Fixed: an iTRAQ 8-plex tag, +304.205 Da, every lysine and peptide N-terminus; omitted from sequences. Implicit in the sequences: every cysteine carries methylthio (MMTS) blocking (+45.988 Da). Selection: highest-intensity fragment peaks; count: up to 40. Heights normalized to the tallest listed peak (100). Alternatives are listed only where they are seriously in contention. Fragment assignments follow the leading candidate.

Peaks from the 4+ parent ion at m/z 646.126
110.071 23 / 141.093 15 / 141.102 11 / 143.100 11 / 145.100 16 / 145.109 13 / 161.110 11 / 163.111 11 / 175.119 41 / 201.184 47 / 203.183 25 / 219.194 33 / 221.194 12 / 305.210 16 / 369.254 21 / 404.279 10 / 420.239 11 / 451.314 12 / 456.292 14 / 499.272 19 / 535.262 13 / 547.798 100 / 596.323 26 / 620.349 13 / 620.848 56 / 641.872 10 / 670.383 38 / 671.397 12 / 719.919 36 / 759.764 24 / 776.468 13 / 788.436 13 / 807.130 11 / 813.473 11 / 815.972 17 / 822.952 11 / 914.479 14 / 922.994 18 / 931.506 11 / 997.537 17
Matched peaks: 175.119 (y1), 163.111 (y4+++), 931.506 (y10), 671.397 (y14++), 822.952 (y17++), 922.994 (y19++), 369.254 (b1++), 620.848 (b6++), 670.383 (b7++), 719.919 (b8++), 776.468 (b9++), 914.479 (y10-NH3), 641.872 (p-NH3++++), 305.210 (whole tag)
Assignment: KAETSDVVLVTGATGGVGRR
ID confidence: 0.90
Modified residues: only the fixed ones
Monoisotopic mass: 2580.4809 Da
Explained intensity: 37%
Bond coverage: 9 of 19

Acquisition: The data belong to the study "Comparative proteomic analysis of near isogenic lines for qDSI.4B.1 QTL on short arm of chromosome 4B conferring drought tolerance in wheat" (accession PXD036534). Biological source: Triticum aestivum. The proteins underwent trypsin digestion. Instrument of acquisition: Q Exactive HF.